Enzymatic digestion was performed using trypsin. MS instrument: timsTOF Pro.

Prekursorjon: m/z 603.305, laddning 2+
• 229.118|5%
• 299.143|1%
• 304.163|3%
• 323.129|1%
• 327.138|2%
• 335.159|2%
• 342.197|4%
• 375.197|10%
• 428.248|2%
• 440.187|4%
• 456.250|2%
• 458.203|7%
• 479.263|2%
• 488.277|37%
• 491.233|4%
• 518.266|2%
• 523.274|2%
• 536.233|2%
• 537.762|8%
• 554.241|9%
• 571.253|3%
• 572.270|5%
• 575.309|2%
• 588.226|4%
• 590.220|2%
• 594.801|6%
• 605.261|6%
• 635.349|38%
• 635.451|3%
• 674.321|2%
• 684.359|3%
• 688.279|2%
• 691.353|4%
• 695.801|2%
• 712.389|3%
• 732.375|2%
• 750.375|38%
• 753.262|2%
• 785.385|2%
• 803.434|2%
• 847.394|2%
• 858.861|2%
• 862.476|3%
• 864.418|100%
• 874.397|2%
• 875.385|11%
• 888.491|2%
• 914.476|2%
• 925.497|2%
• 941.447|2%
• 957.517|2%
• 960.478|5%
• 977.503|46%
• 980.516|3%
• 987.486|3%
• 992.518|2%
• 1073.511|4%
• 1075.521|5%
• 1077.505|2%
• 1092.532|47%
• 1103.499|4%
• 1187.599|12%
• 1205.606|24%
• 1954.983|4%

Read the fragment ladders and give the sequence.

A precursor at m/z 603.305 with charge 2+ means a neutral mass of 1204.595 Da.

Reading from the C-terminal end, the y series starts at water plus a proton (19.018):
y2 304.163: +285.145 = a mass that would fit E + R, or V + W
y3 375.197: +71.034 = A
y4 488.277: +113.080 = L/I
y5 635.349: +147.072 = F
y6 750.375: +115.026 = D
y7 864.418: +114.043 = N
y8 977.503: +113.085 = L/I
y9 1092.532: +115.029 = D
Step from the final y ion to the whole peptide (MH+): 113.07 = L/I

The b series goes from the N-terminus, and its starting value is a proton (1.007):
b2 229.118: +228.111 = a mass that would fit D + L/I, or E + V, or M + P
b3 342.197: +113.079 = L/I
b4 456.250: +114.053 = N

Result: LDLNDFLA[gap 285.145], incomplete where a mass is shown. Leu and Ile weigh the same, so both are written L.

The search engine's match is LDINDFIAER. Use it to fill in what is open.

285.145 Da is ER, whose residues add up to 285.144.
Peptide mass: 1204.609 Da (calculated).

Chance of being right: 99%
Fragment assignments: 864.418: y7; 1092.532: y9; 977.503: y8; 750.375: y6; 635.349: y5; 488.277: y4; 1205.606: precursor; 375.197: y3; 554.241: b5-NH3; 537.762: y9-H2O++; 594.801: precursor-NH3++; 229.118: b2; 960.478: y8-NH3; 342.197: b3; 304.163: y2; 732.375: y6-H2O; 847.394: y7-NH3; 428.248: a4; 456.250: b4